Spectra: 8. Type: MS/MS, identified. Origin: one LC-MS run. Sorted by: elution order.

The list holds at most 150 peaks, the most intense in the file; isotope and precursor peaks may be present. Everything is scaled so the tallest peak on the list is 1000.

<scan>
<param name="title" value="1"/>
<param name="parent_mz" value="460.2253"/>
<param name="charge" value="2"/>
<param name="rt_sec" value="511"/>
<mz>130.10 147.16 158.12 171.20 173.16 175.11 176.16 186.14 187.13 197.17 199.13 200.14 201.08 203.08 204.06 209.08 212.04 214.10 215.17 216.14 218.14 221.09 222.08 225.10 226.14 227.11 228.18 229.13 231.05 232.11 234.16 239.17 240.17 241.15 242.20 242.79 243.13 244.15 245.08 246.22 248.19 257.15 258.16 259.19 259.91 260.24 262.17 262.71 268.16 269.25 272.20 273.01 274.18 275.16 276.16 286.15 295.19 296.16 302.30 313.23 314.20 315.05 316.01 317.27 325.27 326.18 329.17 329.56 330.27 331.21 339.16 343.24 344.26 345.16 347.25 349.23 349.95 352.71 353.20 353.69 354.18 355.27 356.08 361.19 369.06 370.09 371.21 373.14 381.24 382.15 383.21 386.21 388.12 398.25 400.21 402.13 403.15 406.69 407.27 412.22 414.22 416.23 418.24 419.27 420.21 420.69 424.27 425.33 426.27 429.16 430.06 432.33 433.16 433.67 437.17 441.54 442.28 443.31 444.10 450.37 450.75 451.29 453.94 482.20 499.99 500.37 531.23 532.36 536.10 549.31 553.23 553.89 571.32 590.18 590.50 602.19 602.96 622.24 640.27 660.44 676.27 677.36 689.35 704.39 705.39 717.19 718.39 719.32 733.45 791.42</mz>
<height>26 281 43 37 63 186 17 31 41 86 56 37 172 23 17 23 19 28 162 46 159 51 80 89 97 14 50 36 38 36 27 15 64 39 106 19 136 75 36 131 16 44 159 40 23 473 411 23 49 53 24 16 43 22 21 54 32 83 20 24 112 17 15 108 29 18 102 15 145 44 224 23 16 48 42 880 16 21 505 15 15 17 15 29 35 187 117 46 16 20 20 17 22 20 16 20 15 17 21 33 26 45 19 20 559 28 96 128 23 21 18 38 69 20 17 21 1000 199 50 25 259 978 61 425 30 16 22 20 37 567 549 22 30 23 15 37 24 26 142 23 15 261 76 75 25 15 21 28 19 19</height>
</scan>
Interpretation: EIQEASSR (confident)
Fragment assignments:
158.12,y1-NH3
175.11,y1
215.17,a2
225.10,b2-H2O
243.13,b2
262.17,y2
339.16,y6 2+
343.24,a3
349.23,y3
353.20,b3-H2O
371.21,b3
420.21,y4
451.29,p-H2O 2+
482.20,b4-H2O
531.23,y5-H2O
549.31,y5
553.23,b5-H2O
571.32,b5
640.27,b6-H2O
677.36,y6

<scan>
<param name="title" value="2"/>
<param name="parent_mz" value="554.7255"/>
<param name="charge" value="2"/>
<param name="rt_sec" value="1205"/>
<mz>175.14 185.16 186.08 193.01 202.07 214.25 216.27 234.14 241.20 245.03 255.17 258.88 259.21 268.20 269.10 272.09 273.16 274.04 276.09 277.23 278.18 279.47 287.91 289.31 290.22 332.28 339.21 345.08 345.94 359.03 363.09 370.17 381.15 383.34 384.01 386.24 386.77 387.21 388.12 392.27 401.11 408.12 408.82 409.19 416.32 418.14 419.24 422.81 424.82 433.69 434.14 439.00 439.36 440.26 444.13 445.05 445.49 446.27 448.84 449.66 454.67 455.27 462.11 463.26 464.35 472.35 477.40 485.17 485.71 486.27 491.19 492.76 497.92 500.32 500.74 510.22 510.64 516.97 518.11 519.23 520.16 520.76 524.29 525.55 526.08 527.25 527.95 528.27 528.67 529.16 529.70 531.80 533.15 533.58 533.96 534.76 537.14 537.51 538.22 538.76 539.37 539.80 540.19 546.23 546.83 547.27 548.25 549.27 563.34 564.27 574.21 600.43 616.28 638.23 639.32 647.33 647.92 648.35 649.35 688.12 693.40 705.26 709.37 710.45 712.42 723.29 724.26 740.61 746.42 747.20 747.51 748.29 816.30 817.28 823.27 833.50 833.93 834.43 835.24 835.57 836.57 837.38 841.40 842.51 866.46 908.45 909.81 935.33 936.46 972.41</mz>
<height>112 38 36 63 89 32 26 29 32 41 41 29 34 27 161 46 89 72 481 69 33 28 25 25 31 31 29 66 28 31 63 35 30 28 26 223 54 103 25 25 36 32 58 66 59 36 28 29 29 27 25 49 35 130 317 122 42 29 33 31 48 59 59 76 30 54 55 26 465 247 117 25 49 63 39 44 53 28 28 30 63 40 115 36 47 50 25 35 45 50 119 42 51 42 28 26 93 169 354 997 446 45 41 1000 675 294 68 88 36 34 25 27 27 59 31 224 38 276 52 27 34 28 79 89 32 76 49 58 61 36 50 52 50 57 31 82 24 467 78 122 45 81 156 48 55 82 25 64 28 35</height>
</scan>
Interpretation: DC[Carbamidomethyl]SVTC[Carbamidomethyl]PNR (confident)
Fragment assignments:
175.14,y1
276.09,b2
345.08,b3-H2O
363.09,b3
386.24,y3
444.13,b4-H2O
445.05,b4-H2O iso1
462.11,b4
546.23,y4
647.33,y5
705.26,b6-H2O
723.29,b6
746.42,y6
833.50,y7

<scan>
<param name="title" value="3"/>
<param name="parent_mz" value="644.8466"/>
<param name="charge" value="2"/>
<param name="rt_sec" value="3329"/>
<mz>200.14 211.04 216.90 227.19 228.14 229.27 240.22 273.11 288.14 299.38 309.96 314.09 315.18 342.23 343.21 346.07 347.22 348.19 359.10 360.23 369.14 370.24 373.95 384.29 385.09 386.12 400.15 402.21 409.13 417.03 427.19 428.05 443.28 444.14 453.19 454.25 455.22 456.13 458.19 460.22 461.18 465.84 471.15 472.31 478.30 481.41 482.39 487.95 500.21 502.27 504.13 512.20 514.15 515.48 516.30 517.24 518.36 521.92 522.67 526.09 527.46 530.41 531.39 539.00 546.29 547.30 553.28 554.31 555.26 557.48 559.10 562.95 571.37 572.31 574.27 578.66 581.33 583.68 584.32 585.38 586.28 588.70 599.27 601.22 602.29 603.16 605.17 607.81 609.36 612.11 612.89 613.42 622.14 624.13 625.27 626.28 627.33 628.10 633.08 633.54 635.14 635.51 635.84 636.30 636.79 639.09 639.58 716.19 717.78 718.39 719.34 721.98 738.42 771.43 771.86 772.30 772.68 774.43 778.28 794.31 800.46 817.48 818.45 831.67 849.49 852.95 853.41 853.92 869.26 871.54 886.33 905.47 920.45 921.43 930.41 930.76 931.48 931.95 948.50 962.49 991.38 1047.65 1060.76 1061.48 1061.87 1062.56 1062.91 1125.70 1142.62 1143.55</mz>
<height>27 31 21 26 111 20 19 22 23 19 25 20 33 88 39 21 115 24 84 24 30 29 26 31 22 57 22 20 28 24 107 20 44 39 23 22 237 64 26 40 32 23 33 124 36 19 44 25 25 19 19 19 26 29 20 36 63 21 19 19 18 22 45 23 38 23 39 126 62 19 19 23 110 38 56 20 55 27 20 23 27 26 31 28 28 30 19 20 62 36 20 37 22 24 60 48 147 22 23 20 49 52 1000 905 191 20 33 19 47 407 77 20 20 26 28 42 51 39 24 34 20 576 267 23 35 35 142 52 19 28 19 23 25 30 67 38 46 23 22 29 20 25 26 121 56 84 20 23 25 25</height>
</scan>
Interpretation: QVMIVANDATVK (confident)
Fragment assignments:
200.14,a2
228.14,b2
342.23,b3-NH3
347.22,y3
359.10,b3
360.23,b3 iso1
455.22,b4-NH3
456.13,b4-NH3 iso1
472.31,b4
553.28,b5-H2O
554.31,b5-NH3
555.26,b5-NH3 iso1
571.37,b5
572.31,b5 iso1
635.84,p-H2O 2+
718.39,y7
719.34,y7 iso1
738.42,b7-H2O
817.48,y8
818.45,y8 iso1
853.41,b8-H2O
1061.48,y10

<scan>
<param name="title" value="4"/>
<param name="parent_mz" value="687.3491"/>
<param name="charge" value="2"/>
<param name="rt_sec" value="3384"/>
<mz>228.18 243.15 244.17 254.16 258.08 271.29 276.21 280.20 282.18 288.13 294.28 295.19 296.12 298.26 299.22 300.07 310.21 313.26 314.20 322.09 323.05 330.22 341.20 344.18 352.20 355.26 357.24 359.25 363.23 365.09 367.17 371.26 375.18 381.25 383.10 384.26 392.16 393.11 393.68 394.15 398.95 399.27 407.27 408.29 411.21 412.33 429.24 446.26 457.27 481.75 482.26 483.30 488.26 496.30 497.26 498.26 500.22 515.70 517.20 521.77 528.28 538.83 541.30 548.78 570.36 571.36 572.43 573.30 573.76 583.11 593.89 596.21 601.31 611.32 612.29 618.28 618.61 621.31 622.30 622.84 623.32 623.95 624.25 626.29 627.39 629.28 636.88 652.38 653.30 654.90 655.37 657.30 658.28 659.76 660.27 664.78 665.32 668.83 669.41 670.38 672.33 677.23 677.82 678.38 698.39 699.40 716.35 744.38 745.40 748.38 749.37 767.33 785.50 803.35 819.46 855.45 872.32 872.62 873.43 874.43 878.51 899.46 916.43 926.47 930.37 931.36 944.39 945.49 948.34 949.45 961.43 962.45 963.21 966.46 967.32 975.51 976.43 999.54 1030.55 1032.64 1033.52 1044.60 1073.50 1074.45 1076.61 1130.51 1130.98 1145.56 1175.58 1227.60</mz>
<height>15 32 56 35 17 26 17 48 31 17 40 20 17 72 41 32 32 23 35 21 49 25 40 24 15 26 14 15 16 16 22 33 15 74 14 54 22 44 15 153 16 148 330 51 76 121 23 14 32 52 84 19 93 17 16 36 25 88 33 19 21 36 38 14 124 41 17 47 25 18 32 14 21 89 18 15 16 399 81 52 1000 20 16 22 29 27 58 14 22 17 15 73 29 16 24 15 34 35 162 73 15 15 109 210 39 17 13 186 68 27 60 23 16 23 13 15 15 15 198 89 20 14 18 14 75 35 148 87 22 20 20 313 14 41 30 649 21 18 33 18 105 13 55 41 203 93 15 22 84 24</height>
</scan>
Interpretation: TPVTPEMTAAVEK (confident)
Fragment assignments:
280.20,b3-H2O
298.26,b3
371.26,a4
381.25,b4-H2O
399.27,b4
488.26,y9 2+
517.20,y5
601.31,y6-NH3
678.38,p-H2O 2+
749.37,y7
878.51,y8
975.51,y9
976.43,y9 iso1
1076.61,y10
1175.58,y11
1227.60,b12

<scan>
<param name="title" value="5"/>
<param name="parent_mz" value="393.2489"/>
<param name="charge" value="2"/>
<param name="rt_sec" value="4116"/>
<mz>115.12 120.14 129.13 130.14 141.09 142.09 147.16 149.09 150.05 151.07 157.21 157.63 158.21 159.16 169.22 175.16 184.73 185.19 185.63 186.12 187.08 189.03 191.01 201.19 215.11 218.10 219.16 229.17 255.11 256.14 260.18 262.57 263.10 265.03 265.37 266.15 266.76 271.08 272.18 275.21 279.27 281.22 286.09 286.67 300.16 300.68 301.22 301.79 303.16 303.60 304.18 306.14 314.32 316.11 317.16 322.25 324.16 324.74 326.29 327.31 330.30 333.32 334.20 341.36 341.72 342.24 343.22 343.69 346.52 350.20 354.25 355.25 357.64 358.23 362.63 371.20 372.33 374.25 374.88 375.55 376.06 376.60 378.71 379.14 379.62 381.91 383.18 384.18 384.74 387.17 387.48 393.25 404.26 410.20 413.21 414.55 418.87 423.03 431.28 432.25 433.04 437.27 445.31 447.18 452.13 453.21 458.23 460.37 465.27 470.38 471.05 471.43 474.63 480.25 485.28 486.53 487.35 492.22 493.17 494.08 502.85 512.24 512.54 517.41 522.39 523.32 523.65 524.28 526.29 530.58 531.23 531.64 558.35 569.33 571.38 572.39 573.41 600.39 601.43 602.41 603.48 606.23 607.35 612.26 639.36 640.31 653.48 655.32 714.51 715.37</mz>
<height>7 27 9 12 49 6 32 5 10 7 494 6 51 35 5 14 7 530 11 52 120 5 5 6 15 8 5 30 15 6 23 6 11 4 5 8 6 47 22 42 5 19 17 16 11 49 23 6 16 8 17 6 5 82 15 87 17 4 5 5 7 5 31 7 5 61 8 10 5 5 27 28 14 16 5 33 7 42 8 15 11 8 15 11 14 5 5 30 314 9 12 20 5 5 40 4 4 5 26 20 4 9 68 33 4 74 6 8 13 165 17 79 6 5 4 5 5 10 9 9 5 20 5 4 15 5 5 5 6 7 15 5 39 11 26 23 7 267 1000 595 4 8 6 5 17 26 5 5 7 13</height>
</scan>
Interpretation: AIMPILK (confident)
Fragment assignments:
147.16,y1
157.21,a2
185.19,b2
260.18,y2
301.22,y5 2+
316.11,b3
355.25,y3-H2O
384.74,p-H2O 2+
413.21,b4
470.38,y4
601.43,y5

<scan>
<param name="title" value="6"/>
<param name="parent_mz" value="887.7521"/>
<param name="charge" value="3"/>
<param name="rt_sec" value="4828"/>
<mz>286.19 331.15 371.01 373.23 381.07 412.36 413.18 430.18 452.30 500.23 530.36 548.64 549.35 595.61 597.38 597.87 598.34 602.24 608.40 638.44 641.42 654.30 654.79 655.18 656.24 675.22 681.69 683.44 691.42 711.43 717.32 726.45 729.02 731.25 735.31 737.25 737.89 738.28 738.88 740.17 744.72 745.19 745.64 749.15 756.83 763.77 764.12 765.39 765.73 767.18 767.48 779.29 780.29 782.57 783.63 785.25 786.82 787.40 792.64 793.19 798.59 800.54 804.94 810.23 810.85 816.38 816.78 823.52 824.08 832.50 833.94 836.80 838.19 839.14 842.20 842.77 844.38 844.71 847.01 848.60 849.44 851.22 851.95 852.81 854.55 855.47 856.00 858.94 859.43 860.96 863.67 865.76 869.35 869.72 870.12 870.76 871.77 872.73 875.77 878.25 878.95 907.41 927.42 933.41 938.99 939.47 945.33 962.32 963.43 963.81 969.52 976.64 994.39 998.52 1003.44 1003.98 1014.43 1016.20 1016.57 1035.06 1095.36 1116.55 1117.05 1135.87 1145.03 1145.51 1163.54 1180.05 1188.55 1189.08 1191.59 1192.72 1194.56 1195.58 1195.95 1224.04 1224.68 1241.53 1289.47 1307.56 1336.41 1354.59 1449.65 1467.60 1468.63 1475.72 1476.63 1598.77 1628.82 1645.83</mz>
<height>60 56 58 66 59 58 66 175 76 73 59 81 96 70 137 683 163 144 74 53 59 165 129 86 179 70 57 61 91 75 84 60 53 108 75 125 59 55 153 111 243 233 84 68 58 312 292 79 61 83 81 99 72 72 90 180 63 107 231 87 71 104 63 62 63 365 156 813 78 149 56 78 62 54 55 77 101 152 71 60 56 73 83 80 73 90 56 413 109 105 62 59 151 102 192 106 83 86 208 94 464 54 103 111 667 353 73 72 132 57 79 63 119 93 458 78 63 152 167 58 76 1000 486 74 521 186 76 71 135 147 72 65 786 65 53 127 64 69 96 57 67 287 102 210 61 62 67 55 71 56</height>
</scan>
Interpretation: VDASGPEEC[Carbamidomethyl]APAGLLPGAHDTAEQLR (confident)
Fragment assignments:
286.19,b3
373.23,b4
430.18,b5
549.35,y10 2+ or y16 3+
597.87,y11 2+
598.34,y5-H2O
654.30,y12 2+
656.24,b7
717.32,y6
763.77,y22 3+
785.25,b8
816.38,y24 3+
823.52,y16 2+
832.50,y7
847.01,b18 2+
858.94,y17 2+
927.42,b9-H2O
938.99,y18 2+
945.33,b9
969.52,y8
1003.44,y19 2+
1095.36,b11-H2O
1116.55,y21 2+
1145.03,y22 2+
1188.55,y23 2+
1194.56,y11
1195.58,y11 iso1
1224.04,y24 2+
1241.53,b13
1307.56,y12
1354.59,b14
1449.65,b15-H2O
1467.60,b15
1468.63,b15 iso1
1628.82,y16-NH3
1645.83,y16

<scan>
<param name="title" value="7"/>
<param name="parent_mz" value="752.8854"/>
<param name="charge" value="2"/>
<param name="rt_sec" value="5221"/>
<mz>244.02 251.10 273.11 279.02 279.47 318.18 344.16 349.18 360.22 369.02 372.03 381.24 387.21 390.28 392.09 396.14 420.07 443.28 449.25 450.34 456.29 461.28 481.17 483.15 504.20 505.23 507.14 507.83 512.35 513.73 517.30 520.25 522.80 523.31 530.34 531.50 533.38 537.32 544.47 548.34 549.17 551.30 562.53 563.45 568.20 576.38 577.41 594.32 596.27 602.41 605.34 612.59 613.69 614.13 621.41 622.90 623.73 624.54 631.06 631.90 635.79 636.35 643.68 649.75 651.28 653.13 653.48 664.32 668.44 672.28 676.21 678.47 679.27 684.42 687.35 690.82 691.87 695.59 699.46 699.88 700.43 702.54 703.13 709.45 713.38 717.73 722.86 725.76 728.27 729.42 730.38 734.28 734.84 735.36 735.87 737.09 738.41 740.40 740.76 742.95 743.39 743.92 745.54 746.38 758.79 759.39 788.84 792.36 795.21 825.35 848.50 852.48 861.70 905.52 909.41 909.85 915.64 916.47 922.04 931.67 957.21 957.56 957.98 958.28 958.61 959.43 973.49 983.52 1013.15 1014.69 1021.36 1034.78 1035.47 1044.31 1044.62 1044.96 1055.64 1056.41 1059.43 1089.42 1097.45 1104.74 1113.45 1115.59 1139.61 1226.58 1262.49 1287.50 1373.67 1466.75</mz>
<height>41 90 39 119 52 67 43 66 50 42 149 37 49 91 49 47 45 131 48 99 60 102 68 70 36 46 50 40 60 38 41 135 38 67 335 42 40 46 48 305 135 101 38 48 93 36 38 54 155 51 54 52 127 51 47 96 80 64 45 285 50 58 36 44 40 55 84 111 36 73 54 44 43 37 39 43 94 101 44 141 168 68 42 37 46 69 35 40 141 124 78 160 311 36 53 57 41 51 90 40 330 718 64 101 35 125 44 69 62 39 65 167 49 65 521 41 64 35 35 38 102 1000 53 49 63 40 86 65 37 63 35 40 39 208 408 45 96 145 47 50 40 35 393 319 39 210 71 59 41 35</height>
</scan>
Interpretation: EIFASPTPVIMDGK (confident)
Fragment assignments:
390.28,b3
443.28,b4-H2O
450.34,y4
461.28,b4
520.25,a5
530.34,b5-H2O
531.50,b5-H2O iso1
548.34,b5
549.17,b5 iso1
563.45,y5
622.90,y12-H2O 2+
631.90,y12 2+
743.92,p-H2O 2+
746.38,b7
759.39,y7
957.56,y9
1044.62,y10
1055.64,b10
1115.59,y11

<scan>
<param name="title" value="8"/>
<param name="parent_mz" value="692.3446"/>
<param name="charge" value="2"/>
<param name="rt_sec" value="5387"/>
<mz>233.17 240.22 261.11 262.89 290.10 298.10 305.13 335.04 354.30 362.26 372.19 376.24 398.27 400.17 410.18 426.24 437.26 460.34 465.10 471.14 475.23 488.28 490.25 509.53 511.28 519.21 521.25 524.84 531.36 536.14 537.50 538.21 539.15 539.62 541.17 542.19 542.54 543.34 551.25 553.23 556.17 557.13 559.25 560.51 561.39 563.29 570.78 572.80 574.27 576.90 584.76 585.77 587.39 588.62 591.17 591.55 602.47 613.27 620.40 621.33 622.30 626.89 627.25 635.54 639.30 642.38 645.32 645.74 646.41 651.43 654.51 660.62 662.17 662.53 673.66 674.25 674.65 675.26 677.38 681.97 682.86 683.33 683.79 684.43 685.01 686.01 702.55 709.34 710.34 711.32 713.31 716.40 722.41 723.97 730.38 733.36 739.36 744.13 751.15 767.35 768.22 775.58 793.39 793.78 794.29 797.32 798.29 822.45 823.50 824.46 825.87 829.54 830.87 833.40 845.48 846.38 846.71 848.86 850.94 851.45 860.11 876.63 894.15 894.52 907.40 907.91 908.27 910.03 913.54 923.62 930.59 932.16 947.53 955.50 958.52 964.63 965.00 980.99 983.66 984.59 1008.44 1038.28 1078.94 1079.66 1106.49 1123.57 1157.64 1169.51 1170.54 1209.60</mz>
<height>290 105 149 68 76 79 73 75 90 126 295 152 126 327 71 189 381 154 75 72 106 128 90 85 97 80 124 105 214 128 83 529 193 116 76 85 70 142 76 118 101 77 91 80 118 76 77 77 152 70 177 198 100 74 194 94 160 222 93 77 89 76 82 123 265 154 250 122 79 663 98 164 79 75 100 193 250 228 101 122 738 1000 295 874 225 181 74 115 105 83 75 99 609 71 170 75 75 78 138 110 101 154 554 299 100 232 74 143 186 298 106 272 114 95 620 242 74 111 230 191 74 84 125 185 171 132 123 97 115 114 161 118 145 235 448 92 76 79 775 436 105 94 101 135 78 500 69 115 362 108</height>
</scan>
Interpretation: LFDNTAALTFDR (confident)
Fragment assignments:
233.17,a2
261.11,b2
290.10,y2
376.24,b3
437.26,y3
490.25,b4
538.21,y4
539.15,y4 iso1
563.29,a5
574.27,b5-NH3
591.17,b5
645.32,b6-NH3
651.43,y5
662.17,b6
683.33,p-H2O 2+
722.41,y6
733.36,b7
793.39,y7
894.52,y8
947.53,b9
1008.44,y9
1106.49,y10-NH3
1123.57,y10
1209.60,b11

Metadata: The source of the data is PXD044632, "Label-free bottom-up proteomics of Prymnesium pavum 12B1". Sample organism: Prymnesium parvum. Recorded for this sample: strain: 12B1; material: lyophilized cell pellet; extract: tryptic peptides (urea/SDS lysate). The peptides come from proteins digested with trypsin. Spectra were acquired by CID fragmentation; the instrument was Orbitrap Fusion. MS2 resolution: low (0.5 m/z tolerance).